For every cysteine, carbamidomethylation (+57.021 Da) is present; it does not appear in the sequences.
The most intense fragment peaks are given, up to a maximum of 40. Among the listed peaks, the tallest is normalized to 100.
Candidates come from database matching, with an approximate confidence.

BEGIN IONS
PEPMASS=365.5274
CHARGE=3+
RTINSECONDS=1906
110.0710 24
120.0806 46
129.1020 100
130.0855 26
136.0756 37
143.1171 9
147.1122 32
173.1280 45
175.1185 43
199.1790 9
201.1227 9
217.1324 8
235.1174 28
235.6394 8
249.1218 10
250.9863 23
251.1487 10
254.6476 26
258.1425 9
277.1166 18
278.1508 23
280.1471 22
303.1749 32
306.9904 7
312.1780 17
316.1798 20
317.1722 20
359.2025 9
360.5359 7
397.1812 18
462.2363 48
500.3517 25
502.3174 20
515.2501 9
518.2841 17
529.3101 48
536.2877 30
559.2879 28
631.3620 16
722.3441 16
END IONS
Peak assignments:
immonium F 120.08
y1-H2O+ 129.10
y1-NH3+ 130.09
immonium Y 136.08
y1+ 147.11
a2+ 217.13
y2+ 278.15
y5++ 280.15
b5++ 317.17
y4+ 462.24
b4+ 536.29
y5+ 559.29
y6+ 722.34
Proposed peptide: PFKYPPSMK (0.99)
PTMs: none
Chemical formula: C53H79N11O12S
Calculated monoisotopic mass: 1093.5630 Da
Error: -2.4 ppm
Backbone bonds with an ion: 5 of 8
Protein match: RING finger and SPRY domain-containing protein 1 (RSPRY1, Q96DX4)
Organism: Homo sapiens
Precursor neutral mass: 1093.560 Da

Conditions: Sampled organism(s): Homo sapiens. Protease used: trypsin. How were the ions fragmented? By HCD.